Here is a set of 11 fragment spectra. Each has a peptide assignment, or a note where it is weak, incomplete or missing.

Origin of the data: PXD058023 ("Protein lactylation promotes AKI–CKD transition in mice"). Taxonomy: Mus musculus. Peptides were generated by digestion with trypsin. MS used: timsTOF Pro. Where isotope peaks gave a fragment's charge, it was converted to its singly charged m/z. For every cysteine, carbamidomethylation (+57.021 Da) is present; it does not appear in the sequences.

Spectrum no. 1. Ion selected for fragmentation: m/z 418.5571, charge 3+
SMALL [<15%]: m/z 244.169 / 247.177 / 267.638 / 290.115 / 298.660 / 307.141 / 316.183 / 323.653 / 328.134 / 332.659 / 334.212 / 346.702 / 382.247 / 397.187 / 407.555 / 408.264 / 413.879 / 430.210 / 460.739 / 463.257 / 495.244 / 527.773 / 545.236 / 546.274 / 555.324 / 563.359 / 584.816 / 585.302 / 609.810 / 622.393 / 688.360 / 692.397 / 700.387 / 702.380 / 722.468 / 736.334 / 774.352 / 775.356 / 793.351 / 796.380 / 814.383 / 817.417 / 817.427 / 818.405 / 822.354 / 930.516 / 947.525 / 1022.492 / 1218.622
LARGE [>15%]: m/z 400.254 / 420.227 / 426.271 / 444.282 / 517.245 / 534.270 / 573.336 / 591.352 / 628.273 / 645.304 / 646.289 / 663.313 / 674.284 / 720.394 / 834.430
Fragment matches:
267.638	y4^2
290.115	y2-NH3
307.141	y2
316.183	b2
323.653	y5-NH3^2
397.187	y6-NH3^2
420.227	y3
426.271	b3-H2O
444.282	b3
460.739	y7-H2O^2
517.245	y4-NH3
534.270	y4
573.336	b4-H2O
591.352	b4
645.304	y5-H2O
646.289	y5-NH3
663.313	y5
692.397	a5
702.380	b5-H2O
720.394	b5
793.351	y6-NH3
817.417	b6-NH3
834.430	b6
947.525	b7
1022.492	y8-NH3
Possible identities: {"K[hydroxyisobutyryl]TKFENLCK": "85%", "KTK[hydroxyisobutyryl]FENLCK": "5%"}
These differ only in where the modification sits.
PTMs: hydroxyisobutyrylation on K1
Cleavages seen: 6 of 8
Protein match: Heat shock protein HSP 90-alpha (Hsp90aa1, P07901)
Residues: 566-574
Organism: Mus musculus

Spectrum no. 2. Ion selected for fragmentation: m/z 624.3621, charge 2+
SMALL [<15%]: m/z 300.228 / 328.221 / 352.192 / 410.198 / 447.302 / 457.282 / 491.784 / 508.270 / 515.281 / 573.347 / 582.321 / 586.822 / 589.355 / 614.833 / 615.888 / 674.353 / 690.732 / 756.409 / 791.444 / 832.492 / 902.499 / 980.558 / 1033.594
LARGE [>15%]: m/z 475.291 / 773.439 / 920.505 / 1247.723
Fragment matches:
300.228	a2
328.221	b2
457.282	b3-H2O
475.291	b3
491.784	b8-H2O^2
589.355	y5
756.409	y7-NH3
773.439	y7
902.499	y8-H2O
920.505	y8
1033.594	y9
1247.723	precursor
Possible identities: {"K[hydroxyisobutyryl]LFPSLLDTK": "40%"}

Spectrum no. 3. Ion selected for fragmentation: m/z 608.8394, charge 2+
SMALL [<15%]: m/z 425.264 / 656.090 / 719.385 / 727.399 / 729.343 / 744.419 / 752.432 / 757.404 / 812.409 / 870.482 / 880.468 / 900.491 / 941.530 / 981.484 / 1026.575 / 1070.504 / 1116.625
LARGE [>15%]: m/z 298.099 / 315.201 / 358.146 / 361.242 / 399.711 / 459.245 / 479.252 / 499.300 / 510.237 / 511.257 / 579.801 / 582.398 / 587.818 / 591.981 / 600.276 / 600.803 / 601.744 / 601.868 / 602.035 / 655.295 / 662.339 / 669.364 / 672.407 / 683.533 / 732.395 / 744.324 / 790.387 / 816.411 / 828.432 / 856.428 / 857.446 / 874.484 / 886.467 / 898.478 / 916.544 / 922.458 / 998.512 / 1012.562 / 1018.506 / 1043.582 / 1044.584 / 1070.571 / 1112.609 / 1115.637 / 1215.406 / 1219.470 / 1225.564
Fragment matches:
358.146	int(PME)
361.242	y2
499.300	b5
727.399	b7
856.428	b8
857.446	y6-NH3
874.484	y6
1026.575	y8-H2O
1044.584	y8
1070.571	b9
1115.637	y9
Possible identities: {"TAGLRPMEK[hydroxyisobutyryl]K": "90%"}
PTMs: hydroxyisobutyrylation on K9
Cleavages seen: 7 of 9
Protein match: Glycylpeptide N-tetradecanoyltransferase 1 (Nmt1, O70310)
Residues: 335-344
Organism: Mus musculus

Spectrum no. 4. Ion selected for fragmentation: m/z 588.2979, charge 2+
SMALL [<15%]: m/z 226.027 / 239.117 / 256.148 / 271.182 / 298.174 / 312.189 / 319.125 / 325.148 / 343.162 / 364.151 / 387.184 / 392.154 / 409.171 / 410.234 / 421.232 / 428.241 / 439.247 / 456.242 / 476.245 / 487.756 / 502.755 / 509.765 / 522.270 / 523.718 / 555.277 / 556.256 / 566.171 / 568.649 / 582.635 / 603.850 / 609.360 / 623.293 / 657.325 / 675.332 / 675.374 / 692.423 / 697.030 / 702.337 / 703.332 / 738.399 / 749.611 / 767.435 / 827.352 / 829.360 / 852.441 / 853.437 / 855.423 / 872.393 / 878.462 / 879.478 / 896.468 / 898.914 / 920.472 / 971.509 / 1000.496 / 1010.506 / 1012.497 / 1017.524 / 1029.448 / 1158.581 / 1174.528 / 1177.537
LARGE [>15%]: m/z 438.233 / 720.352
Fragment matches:
298.174	int(PSI)
312.189	int(PK[hydroxyisobutyryl])
325.148	b4-H2O
343.162	b4
409.171	y3
438.233	b5-H2O
456.242	b5
555.277	int(PK[hydroxyisobutyryl]EN)
609.360	int(PSIPK[hydroxyisobutyryl])
623.293	y4
702.337	y5-H2O
703.332	y5-NH3
720.352	y5
738.399	int(PSIPK[hydroxyisobutyryl]E)
767.435	b7
878.462	b8-H2O
896.468	b8
920.472	y7
1000.496	y8-NH3
1010.506	b9
1017.524	y8
Possible identities: {"SAPSIPK[hydroxyisobutyryl]ENF": "90%"}
PTMs: hydroxyisobutyrylation on K7
Cleavages seen: 8 of 9
Protein match: Malate dehydrogenase, cytoplasmic (Mdh1, P14152)
Residues: 143-152
Organism: Mus musculus

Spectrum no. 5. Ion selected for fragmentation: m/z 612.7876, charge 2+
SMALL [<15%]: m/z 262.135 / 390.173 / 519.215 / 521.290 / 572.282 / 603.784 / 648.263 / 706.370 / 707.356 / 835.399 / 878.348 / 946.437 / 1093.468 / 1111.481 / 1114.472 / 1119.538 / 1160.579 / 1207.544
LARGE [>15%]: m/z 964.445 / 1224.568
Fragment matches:
390.173	b3
519.215	b4
603.784	precursor-H2O^2
648.263	b5
706.370	y5
835.399	y6
946.437	y7-H2O
964.445	y7
1093.468	y8-H2O
1111.481	y8
1224.568	precursor
Possible identities: {"LM[Oxidation]EEEEK[hydroxyisobutyryl]SK": "85%"}
PTMs: oxidation on M2 and hydroxyisobutyrylation on K7
Cleavages seen: 5 of 8
Protein match: Myosin-9 (Myh9, Q8VDD5)
Residues: 1008-1016
Organism: Mus musculus

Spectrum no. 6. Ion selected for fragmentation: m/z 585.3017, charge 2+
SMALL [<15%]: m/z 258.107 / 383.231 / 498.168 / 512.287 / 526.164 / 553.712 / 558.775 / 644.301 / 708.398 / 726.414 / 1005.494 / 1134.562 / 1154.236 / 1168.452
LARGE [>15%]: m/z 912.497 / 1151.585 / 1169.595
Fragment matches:
258.107	b2
512.287	y4
708.398	y5-H2O
726.414	y5
912.497	y6
1005.494	b7-H2O
1169.595	precursor
Possible identities: {"EQWK[hydroxyisobutyryl]EVHK": "40%"}

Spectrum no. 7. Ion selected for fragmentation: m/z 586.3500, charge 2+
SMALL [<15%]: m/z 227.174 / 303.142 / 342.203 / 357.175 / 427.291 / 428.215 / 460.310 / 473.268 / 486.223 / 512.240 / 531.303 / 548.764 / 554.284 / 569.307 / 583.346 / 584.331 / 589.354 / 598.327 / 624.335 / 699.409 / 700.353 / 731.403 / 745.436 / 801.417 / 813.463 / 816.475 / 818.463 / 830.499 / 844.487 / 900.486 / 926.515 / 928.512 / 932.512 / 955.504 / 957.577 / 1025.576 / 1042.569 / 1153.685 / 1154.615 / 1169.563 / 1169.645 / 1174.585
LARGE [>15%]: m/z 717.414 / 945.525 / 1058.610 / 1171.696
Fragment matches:
227.174	b2
342.203	b3
357.175	int(DIQ)
460.310	y3
473.268	y7^2
486.223	int(DIQE)
583.346	b5
589.354	y4
699.409	y5-H2O
717.414	y5
813.463	y6-NH3
830.499	y6
926.515	b7
945.525	y7
1025.576	b8
1058.610	y8
1171.696	precursor
Possible identities: {"IIDIQEK[hydroxyisobutyryl]VK": "90%"}
PTMs: hydroxyisobutyrylation on K7
Cleavages seen: 8 of 8
Protein match: Nucleoprotein TPR (Tpr, F6ZDS4)
Residues: 1495-1503
Organism: Mus musculus

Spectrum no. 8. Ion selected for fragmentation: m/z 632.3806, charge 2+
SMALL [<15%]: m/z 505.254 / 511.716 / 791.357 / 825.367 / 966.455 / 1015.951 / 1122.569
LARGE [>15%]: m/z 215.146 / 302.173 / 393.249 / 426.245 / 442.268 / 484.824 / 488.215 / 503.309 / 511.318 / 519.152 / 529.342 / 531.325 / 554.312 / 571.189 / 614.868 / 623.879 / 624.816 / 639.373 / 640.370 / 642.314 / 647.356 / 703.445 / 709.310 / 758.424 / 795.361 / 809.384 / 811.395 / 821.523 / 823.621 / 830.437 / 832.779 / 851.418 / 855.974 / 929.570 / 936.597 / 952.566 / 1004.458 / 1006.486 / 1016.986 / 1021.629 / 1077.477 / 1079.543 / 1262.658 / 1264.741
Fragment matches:
302.173	a3
393.249	y3
511.318	y8^2
639.373	b5-H2O
758.424	b6
952.566	b8-H2O
1021.629	y8
Possible identities: {"EISLK[hydroxyisobutyryl]TLVFK": "40%"}

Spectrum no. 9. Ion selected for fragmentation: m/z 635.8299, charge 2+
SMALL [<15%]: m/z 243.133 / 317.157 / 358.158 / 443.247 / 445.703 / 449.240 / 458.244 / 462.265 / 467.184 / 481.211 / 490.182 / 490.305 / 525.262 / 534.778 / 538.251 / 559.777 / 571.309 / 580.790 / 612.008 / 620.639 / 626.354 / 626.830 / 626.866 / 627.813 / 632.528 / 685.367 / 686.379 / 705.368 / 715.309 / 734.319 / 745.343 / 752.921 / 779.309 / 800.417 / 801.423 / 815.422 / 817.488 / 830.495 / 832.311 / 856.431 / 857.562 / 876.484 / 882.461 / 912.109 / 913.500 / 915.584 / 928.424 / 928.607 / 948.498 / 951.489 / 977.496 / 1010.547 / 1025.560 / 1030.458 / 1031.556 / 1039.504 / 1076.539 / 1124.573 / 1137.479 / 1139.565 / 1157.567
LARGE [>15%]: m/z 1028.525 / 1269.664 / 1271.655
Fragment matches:
243.133	b2
358.158	b3
443.247	int(DLK[hydroxyisobutyryl])
626.830	precursor-H2O^2
800.417	y5
913.500	y6
1028.525	y7
1139.565	y8-H2O
1157.567	y8
Possible identities: {"LEDLK[hydroxyisobutyryl]EYFK": "75%", "LEDLKEYFK[hydroxyisobutyryl]": "10%"}
These differ only in where the modification sits.
Protein match: Lipase maturation factor 1 (Lmf1, Q3U3R4)
Residues: 551-559
Organism: Mus musculus

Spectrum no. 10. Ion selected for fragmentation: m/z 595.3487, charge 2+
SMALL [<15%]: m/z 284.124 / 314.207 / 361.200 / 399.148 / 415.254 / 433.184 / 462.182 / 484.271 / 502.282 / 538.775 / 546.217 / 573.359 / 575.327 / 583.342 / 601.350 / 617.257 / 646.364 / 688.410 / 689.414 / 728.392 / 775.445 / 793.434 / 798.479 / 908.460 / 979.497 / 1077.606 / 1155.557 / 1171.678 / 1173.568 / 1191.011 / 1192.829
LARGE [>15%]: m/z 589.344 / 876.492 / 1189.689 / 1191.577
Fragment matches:
314.207	b2
415.254	b3
484.271	b4-H2O
502.282	b4
573.359	a5
583.342	b5-H2O
589.344	y5
601.350	b5
688.410	y6
775.445	y7
876.492	y8
1189.689	precursor
Possible identities: {"LK[Lactyl]TSVPFLGR": "35%"}

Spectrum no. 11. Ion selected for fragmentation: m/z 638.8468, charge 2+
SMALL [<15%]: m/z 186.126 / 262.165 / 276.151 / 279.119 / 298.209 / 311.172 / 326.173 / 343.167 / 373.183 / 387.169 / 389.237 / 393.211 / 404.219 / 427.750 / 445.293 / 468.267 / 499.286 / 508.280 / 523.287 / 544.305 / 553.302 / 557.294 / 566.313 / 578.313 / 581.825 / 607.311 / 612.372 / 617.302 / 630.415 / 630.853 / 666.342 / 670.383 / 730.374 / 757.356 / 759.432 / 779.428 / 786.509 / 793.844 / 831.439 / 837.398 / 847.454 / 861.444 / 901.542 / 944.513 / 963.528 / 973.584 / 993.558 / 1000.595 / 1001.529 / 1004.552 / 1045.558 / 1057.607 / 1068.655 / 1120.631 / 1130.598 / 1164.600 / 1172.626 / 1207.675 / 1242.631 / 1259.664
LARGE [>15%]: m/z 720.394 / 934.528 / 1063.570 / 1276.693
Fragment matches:
186.126	a2
276.151	y2
343.167	b3
389.237	y3
523.287	y8-H2O^2
557.294	b4
581.825	y9^2
607.311	y5
670.383	b5
720.394	y6
934.528	y7
1001.529	b8
1045.558	y8-H2O
1063.570	y8
1130.598	b9
Possible identities: {"NVEK[hydroxyisobutyryl]ISMLEK": "90%"}
PTMs: hydroxyisobutyrylation on K4
Cleavages seen: 8 of 9
Protein match: Prothrombin (F2, P19221)
Residues: 434-443
Organism: Mus musculus